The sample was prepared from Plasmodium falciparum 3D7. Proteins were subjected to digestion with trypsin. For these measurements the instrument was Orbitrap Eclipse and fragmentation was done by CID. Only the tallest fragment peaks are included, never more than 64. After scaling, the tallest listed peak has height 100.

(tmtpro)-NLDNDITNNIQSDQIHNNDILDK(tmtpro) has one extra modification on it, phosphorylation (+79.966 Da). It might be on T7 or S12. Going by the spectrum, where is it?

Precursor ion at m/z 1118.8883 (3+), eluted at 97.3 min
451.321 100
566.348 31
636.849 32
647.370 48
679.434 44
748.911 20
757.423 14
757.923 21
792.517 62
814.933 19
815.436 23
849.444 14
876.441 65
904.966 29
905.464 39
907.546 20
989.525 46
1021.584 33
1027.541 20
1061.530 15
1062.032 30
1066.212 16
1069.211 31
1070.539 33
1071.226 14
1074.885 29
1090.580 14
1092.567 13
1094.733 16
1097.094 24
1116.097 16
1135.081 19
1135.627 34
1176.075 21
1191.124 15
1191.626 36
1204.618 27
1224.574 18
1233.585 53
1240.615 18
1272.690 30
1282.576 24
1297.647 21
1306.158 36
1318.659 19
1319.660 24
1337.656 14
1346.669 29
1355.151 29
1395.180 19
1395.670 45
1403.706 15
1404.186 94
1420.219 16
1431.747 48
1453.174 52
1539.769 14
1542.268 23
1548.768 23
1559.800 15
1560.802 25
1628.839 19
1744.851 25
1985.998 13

A fit to b8 at 1204.618, b9 at 1318.659 and b10 at 1431.747 is obtained with S12 and not with T7. The site is S12, and the peptide is written (tmtpro)-NLDNDITNNIQS(ph)DQIHNNDILDK(tmtpro).

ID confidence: almost certain
Annotation:
mz,ion
451.321,y1
876.441,b5
792.517,y4
647.370,b3
1431.747,b10
989.525,b6
679.434,y3
1191.626,y18-H3PO4++ isotope
1135.627,y7
1021.584,y6
636.849,y8++
566.348,y2
1062.032,b16-H3PO4++ isotope
1272.690,y8
1204.618,b8
1560.802,b11 isotope
1319.660,b9 isotope
815.436,y11++ isotope
757.923,y10++ isotope
907.546,y5
748.911,y10-NH3++
814.933,y11++
1318.659,b9
1224.574,b18++
1559.800,b11
1061.530,b16-H3PO4++
1191.124,y18-H3PO4++
1090.580,b7
849.444,y12-H3PO4++
757.423,y10++